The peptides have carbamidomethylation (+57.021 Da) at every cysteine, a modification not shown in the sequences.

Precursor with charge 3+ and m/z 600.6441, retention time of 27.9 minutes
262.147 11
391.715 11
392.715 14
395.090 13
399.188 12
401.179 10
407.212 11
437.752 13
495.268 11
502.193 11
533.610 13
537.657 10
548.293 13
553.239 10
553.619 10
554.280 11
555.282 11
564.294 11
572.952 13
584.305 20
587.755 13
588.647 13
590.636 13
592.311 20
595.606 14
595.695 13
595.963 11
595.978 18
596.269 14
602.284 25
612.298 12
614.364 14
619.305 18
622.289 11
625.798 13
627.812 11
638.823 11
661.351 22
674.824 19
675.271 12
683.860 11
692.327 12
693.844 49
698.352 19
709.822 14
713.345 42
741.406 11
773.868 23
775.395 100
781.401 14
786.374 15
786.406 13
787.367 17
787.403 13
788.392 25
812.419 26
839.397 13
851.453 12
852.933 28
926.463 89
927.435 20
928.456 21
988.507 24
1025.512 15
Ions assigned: 661.351: y6 | 775.395: y7 +N | 988.507: y9 +NV | 693.844: y13++ | 786.406: y15++ +GK | 713.345: b7 | 812.419: b8 +V | 926.463: b9 +N | 1025.512: b10 +V | 683.860: b13++ +NIN | 399.188: int. PSDV | 612.298: int. PSDVNV
Candidate: VEGKPSDVNVNINESAK
Match confidence: almost certain
PTMs: none
Monoisotopic mass: 1798.9061 Da
Precursor mass error: +2.4 ppm
Share of listed intensity explained: 36%
Bond coverage: 8 of 16
Measured neutral mass: 1798.910 Da
Order not shown by the fragments: V1-E2, G3-K4, P5-D7, I12-N13, E14-K17

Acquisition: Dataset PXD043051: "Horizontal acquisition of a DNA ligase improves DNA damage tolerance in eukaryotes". Source organism: Adineta vaga. Sample conditions: material: whole animal soluble protein extract. For digestion, trypsin was used. Recorded on timsTOF Pro.